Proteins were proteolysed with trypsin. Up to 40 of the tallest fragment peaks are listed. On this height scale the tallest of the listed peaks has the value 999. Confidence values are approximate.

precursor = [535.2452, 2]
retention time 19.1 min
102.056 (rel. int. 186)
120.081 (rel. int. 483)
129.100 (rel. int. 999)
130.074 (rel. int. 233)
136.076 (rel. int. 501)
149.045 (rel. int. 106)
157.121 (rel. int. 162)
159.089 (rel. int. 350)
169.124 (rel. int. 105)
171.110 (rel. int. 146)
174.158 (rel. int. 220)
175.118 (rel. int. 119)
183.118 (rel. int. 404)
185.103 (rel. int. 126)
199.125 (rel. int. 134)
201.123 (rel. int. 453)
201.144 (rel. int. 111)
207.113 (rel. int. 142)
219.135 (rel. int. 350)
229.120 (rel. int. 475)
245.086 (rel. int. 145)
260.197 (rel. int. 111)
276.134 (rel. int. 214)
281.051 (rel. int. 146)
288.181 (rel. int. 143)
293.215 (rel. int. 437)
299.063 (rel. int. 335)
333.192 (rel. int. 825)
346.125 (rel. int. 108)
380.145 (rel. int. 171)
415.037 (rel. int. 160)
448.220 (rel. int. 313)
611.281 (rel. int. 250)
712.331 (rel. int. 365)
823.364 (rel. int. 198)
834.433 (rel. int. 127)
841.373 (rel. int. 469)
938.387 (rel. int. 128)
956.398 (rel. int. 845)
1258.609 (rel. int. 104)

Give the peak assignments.
y2 +WK (333.192); y3 +D (448.220); y4 +Y (611.281); y5 +T (712.331); y6 +E (841.373); y7 +D (956.398); b2 +LD (229.120); y6-H2O (823.364); y7-H2O (938.387); a2 (201.123); int. DET (346.125); int. TYD (380.145); imm. E (102.056); imm. Y (136.076); imm. W (159.089)

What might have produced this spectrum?
LDETYDWK
Assignment confidence: secure, 99%

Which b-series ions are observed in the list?
b2.

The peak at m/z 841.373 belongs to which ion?
The m/z 841.373 peak is y6, meaning the last 6 residues (ETYDWK), charge 1+.

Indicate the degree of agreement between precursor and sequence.
Error in ppm: -0.5 (calculated m/z 535.2455).

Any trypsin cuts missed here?
Missed cleavages: none.